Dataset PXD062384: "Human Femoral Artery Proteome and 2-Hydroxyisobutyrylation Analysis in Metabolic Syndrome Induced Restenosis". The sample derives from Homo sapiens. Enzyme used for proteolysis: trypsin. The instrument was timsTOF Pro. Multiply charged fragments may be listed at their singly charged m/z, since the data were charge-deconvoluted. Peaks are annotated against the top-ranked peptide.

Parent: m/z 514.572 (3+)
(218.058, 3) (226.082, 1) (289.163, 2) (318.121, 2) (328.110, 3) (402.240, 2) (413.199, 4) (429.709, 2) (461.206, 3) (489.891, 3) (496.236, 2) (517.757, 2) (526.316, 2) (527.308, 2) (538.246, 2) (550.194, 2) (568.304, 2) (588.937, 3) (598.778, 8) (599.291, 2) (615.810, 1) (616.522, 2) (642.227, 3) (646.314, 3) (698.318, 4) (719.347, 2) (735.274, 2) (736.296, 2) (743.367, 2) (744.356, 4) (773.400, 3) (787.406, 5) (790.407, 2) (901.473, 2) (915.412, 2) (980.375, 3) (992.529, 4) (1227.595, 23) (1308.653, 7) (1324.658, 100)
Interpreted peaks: 787.406: y7 | 1227.595: y11 | 1324.658: y12 +P | 218.058: b2 +GC[Carbamidomethyl] | 642.227: b6 | 526.316: y5-H2O | 980.375: b9-H2O
Best hit: GC[Carbamidomethyl]PPDDIENPRGSK (fairly confident)
Bonds covered: 4 of 13 | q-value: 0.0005 | Protein match: Integrin beta-1 (ITGB1, P05556) | Location: 74-87 | Measured neutral mass: 1540.694 Da